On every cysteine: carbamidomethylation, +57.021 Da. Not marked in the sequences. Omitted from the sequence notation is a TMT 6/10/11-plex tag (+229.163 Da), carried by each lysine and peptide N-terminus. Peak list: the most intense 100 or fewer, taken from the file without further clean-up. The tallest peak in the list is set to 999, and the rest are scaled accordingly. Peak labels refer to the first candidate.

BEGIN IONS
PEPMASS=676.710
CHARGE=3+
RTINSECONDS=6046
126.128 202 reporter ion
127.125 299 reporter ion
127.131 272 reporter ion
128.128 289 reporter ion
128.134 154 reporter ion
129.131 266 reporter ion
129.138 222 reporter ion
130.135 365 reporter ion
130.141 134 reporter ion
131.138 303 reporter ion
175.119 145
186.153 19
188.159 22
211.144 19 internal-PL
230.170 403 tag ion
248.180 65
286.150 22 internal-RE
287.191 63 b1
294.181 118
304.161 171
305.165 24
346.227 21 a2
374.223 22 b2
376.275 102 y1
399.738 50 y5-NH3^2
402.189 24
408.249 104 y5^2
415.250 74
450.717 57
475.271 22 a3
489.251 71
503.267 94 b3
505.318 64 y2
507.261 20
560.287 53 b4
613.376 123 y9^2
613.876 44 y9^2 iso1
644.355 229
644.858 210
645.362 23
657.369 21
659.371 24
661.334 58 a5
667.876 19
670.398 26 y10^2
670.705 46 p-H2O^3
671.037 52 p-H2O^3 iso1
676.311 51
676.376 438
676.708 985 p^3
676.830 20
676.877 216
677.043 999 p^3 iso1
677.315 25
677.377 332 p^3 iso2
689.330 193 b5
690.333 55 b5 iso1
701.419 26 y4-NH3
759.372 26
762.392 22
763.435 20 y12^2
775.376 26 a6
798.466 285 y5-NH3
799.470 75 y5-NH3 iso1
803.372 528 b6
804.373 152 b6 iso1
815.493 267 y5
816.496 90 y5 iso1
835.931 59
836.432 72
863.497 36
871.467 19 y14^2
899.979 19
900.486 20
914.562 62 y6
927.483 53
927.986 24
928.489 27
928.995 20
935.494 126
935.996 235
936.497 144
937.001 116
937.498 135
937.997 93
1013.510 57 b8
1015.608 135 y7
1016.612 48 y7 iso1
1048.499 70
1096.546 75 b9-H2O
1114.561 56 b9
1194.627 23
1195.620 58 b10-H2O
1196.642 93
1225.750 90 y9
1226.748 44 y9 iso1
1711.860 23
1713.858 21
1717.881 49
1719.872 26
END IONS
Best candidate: GSEGENPLTVPGREK - 0.99
Molecular formula: C81[13C]8H148N22[15N]2O29; Calculated monoisotopic mass: 2027.1053 Da; Share of listed intensity explained: 70%; Backbone bonds with an ion: 11 of 14; Organism: Homo sapiens; Precursor neutral mass: 2027.108 Da; Stretches of unproven order: P7-L8, P11-R13

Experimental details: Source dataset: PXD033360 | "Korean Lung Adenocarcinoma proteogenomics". The sample material stems from Homo sapiens. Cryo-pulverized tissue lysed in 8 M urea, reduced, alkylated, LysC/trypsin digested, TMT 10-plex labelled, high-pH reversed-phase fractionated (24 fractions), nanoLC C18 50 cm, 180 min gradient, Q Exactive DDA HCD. Sample conditions: material: lung tissue; clinical group: never-smoker lung adenocarcinoma without EGFR or ALK alteration; extract: tryptic peptides, high-pH reversed-phase fraction, global proteome; fraction: 5. Proteolysis: trypsin. MS2 spectra: HCD, acquired on Q Exactive.